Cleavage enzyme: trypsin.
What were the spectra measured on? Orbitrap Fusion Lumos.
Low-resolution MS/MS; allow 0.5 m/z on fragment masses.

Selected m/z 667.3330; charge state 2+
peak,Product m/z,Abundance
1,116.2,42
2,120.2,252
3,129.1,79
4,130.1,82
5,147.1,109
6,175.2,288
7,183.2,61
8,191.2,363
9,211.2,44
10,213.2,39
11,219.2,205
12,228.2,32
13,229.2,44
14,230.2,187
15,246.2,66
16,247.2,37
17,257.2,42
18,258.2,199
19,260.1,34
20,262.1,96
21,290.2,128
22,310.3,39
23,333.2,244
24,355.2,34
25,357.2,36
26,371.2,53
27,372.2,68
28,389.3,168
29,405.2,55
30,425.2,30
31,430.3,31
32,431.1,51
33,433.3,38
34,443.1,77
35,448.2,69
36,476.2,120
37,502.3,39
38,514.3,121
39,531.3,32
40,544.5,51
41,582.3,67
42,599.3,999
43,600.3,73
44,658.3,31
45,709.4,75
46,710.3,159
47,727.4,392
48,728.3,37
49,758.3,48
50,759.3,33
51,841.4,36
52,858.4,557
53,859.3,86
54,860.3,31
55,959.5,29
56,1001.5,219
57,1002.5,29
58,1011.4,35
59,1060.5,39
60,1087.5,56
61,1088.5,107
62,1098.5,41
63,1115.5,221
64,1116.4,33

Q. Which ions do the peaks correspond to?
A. 175.2 -> y1, 290.2 -> y2, 389.3 -> y3, 502.3 -> y4, 599.3 -> y5, 727.4 -> y6, 858.4 -> y7, 1001.5 -> y8, 1115.5 -> y9, 219.2 -> b2, 333.2 -> b3, 476.2 -> b4, 371.2 -> y3-H2O, 372.2 -> y3-NH3, 582.3 -> y5-NH3, 709.4 -> y6-H2O, 710.3 -> y6-NH3, 841.4 -> y7-NH3, 1098.5 -> y9-NH3, 191.2 -> a2, 448.2 -> a4, 658.3 -> precursor-H2O++, 120.2 -> Imm-F, 600.3 -> y5 iso1, 728.3 -> y6 iso1, 859.3 -> y7 iso1, 1002.5 -> y8 iso1, 1116.4 -> y9 iso1

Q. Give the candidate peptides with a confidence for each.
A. {"AFNE[+14.0157]MQPIVDR": "90%"}

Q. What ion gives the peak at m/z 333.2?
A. Peak m/z 333.2 -> b3: the first 3 residues (AFN), charge 1+.

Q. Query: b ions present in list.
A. b2, b3 and b4.

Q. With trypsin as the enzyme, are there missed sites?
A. No, none.

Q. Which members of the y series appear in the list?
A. y1, y2, y3, y4, y5, y6, y7, y8 and y9.